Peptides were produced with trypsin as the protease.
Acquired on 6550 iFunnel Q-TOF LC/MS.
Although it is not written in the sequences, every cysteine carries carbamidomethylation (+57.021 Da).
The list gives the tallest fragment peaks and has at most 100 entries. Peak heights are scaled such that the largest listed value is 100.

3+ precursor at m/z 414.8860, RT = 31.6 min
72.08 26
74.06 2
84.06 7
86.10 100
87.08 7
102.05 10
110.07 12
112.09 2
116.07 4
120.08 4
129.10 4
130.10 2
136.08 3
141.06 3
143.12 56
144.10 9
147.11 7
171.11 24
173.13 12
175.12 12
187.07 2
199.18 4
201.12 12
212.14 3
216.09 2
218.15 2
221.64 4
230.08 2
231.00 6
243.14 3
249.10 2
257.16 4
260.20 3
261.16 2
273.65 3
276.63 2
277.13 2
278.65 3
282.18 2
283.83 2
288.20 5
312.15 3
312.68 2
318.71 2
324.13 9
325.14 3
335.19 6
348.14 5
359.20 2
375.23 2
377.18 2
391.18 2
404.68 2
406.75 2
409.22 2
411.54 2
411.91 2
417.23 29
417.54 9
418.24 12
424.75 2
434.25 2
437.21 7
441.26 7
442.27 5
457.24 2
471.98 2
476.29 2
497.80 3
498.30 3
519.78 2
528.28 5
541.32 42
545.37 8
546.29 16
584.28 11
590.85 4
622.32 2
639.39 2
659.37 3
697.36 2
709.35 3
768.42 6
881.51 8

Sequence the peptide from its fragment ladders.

The precursor ion at m/z 414.8860 carries charge 3+, so its neutral mass is 1241.636 Da.

y ions, from the C-terminus, starting at water plus a proton (19.018):
y1 175.12: +156.10 = R
y2 288.20: +113.08 = L/I
y4 546.29: +258.09 = maybe E + E
y5 659.37: +113.08 = L/I
Last y ion to whole peptide (MH+): 583.27 = an unresolved gap

For the b series, read from the N-terminus and start from a proton (1.007):
b(n) 187.07: +186.06 = a gap (could be W, or A + D, or E + G, in either order)
b(n) 324.13: +137.06 = H
b(n) 437.21: +113.08 = L/I
b(n) 584.28: +147.07 = F
b(n) 697.36: +113.08 = L/I

Reading, N- to C-terminus: {186.06}HLFL{258.09}LR (unresolved stretches are given as masses). Mass does not tell L from I, so L stands for either.

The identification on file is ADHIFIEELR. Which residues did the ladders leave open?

The gap of 186.06 is AD, calculated 186.064.
The gap of 258.09 is EE, calculated 258.085.
Its calculated mass is 1241.640 Da, and the precursor gives 1241.636.

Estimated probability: 99%
Assignments: 86.10 [L/I immonium]; 102.05 [E immonium]; 110.07 [H immonium]; 112.09 [R-NH3 immonium]; 120.08 [F immonium]; 175.12 [y1]; 187.07 [b2]; 273.65 [y4++]; 288.20 [y2]; 324.13 [b3]; 409.22 [parent-NH3+++]; 437.21 [b4]; 528.28 [y4-H2O]; 546.29 [y4]; 584.28 [b5]; 659.37 [y5]; 697.36 [b6]